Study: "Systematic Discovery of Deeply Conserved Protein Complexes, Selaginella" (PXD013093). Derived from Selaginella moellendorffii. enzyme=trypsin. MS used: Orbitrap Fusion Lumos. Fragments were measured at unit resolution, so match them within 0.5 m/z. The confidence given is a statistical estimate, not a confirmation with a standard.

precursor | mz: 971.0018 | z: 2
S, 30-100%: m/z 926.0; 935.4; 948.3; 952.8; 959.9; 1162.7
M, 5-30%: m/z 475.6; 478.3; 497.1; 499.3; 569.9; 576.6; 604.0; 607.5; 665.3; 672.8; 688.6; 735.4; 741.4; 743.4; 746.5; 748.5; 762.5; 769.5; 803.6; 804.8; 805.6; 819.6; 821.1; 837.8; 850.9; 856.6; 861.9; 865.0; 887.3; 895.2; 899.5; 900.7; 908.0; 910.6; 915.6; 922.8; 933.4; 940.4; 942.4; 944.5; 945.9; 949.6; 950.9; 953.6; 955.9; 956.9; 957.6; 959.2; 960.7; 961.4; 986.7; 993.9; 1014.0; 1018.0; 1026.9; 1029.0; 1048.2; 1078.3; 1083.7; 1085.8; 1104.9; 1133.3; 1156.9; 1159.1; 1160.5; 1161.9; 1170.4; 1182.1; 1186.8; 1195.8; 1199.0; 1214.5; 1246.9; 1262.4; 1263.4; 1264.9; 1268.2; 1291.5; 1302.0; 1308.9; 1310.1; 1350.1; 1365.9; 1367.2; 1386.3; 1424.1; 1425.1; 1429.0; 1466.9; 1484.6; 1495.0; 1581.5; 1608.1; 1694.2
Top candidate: VFSIADFGGVSDGITLNTK (confident, 99%)
Molecular formula: C87H137N21O29
Monoisotopic mass: 1939.9891 Da
Precursor error: -0.0 ppm
Bond coverage: 12 of 18
Measured neutral mass: 1939.989 Da
Annotated peaks: 475.6 (y4) | 576.6 (y5) | 861.9 (y8) | 1104.9 (y11) | 1161.9 (y12) | 1308.9 (y13) | 1424.1 (y14) | 1495.0 (y15) | 1608.1 (y16) | 837.8 (b8) | 993.9 (b10) | 1195.8 (b12) | 1365.9 (b14) | 1466.9 (b15) | 1694.2 (b17) | 762.5 (b7-H2O) | 819.6 (b8-H2O) | 1310.1 (y13 isotope) | 1425.1 (y14 isotope)